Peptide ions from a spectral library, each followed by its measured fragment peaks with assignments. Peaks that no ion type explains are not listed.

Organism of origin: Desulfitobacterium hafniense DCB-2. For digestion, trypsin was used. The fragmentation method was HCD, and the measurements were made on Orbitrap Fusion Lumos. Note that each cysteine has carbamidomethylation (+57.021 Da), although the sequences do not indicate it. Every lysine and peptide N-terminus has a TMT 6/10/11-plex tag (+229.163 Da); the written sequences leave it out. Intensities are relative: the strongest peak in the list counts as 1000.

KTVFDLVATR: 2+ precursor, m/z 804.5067
```text
158.094 -> 79 y1-NH3
175.121 -> 276 y1
230.172 -> 277 cleaved tag
259.143 -> 94 y2-NH3
276.169 -> 39 y2
330.181 -> 84 y3-NH3
347.207 -> 66 y3
446.277 -> 50 y4
525.329 -> 1000 b5 2+
559.362 -> 807 y5
559.439 -> 53 a1
581.872 -> 357 b6 2+
587.434 -> 143 b1
631.406 -> 167 b7 2+
657.363 -> 39 y6-NH3
660.488 -> 30 a2
666.925 -> 83 b8 2+
674.389 -> 51 y6
688.483 -> 67 b2
759.557 -> 35 a3
787.552 -> 75 b3
795.500 -> 70 prec-H2O 2+
821.459 -> 51 y7
906.628 -> 34 a4
920.527 -> 61 y8
934.622 -> 45 b4
1021.576 -> 158 y9
1049.650 -> 603 b5
1134.740 -> 30 a6
1162.734 -> 144 b6
1261.802 -> 83 b7
1332.840 -> 51 b8
```
Match confidence: near certain

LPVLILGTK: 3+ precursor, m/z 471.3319
```text
143.119 -> 16 internal-LG-CO
171.114 -> 26 internal-LG
197.130 -> 19 internal-PV
199.182 -> 60 internal-LI-CO
227.177 -> 16 internal-LI
230.163 -> 18 y2-H2O 2+
230.172 -> 332 cleaved tag
258.673 -> 101 y3-H2O 2+
310.215 -> 42 internal-PVL
315.217 -> 20 y4-H2O 2+
315.263 -> 112 a1
343.258 -> 556 b1
376.280 -> 211 y1
440.312 -> 106 b2
459.317 -> 26 y2-H2O
477.329 -> 184 y2
511.386 -> 133 a3
516.340 -> 269 y3-H2O
534.351 -> 723 y3
539.382 -> 743 b3
624.471 -> 164 a4
629.425 -> 174 y4-H2O
647.436 -> 204 y4
652.466 -> 1000 b4
737.557 -> 23 a5
742.509 -> 24 y5-H2O
760.521 -> 19 y5
765.552 -> 209 b5
```
Match confidence: near certain

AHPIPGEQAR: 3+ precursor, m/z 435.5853
```text
101.072 -> 10 imm Q
110.072 -> 77 imm H
155.083 -> 52 internal-PG
158.094 -> 43 y1-NH3
175.121 -> 106 y1
187.073 -> 17 internal-GE
200.105 -> 12 internal-QA
219.639 -> 60 b2 2+
229.132 -> 24 y2-NH3
230.172 -> 109 cleaved tag
235.121 -> 10 internal-HP
240.100 -> 18 internal-EQ-H2O
246.158 -> 30 y2
258.111 -> 13 internal-EQ
268.166 -> 22 b3 2+
273.215 -> 103 a1
284.127 -> 96 internal-PGE
301.210 -> 330 b1
315.133 -> 42 internal-GEQ
329.172 -> 55 y6 2+
357.191 -> 24 y3-NH3
374.218 -> 70 y3
386.170 -> 15 internal-GEQA
410.275 -> 242 a2
412.186 -> 69 internal-PGEQ
438.270 -> 1000 b2
483.224 -> 37 internal-PGEQA
503.261 -> 26 y4
535.324 -> 27 b3
543.256 -> 16 y5-NH3
560.283 -> 210 y5
620.414 -> 34 a4
639.325 -> 13 y6-H2O
640.309 -> 64 y6-NH3
648.409 -> 13 b4
657.336 -> 619 y6
770.420 -> 11 y7
```
Match confidence: near certain